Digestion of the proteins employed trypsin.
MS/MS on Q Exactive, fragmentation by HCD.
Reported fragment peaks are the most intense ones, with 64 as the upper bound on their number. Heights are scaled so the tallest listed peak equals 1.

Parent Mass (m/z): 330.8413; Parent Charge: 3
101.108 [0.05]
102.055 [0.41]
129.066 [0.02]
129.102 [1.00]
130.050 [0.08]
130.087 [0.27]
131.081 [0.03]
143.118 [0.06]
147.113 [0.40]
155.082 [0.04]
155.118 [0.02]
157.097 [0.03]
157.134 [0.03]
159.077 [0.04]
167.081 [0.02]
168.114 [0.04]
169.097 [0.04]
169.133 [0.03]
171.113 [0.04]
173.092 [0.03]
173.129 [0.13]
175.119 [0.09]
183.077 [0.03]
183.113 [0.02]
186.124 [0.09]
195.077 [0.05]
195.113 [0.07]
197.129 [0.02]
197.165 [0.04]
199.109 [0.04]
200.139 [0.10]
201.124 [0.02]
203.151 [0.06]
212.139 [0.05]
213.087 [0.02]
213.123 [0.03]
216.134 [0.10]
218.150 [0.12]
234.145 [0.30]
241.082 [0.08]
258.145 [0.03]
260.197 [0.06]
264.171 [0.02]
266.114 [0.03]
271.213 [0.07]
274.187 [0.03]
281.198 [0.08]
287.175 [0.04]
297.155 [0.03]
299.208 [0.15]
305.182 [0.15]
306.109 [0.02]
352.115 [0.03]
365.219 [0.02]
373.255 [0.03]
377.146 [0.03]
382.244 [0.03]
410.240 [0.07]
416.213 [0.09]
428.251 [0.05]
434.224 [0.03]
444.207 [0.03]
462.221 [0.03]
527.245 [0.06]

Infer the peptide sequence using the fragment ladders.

The precursor ion at m/z 330.8413 carries charge 3+, so its neutral mass is 989.502 Da.

Take water plus a proton (19.018) as the start and read the y series from the C-terminus:
y1 147.113: +128.095 = K
y2 234.145: +87.032 = S
y3 305.182: +71.037 = A
y4 434.224: +129.042 = E
The whole peptide (MH+) lies 556.29 above the last y ion, matching an unread stretch

b ions in order from the N-terminus, measured from a proton (1.007):
b2 186.124: +185.117 = possibly G + K (order not shown)
b3 299.208: +113.084 = L/I
b4 428.251: +129.043 = E

Between the cleavages of b 428.251 and y 434.224, by the precursor mass: 129.04 = E

The steps fix {185.117}LEEEASK, where a mass stands for residues that they leave open. I and L are not distinguished.

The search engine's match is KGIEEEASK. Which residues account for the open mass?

The gap of 185.117 is KG, calculated 185.116.
Its calculated mass is 989.503 Da, and the precursor gives 989.502.

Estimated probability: 99%
Fragment ions: 129.102: y1-H2O, 102.055: imm. E, 147.113: y1, 234.145: y2, 130.087: y1-NH3, 299.208: b3, 305.182: y3, 216.134: y2-H2O, 416.213: y4-H2O, 186.124: b2, 281.198: b3-H2O, 271.213: a3, 410.240: b4-H2O, 101.108: a1, 428.251: b4, 168.114: b2-H2O, 287.175: y3-H2O, 169.097: b2-NH3, 434.224: y4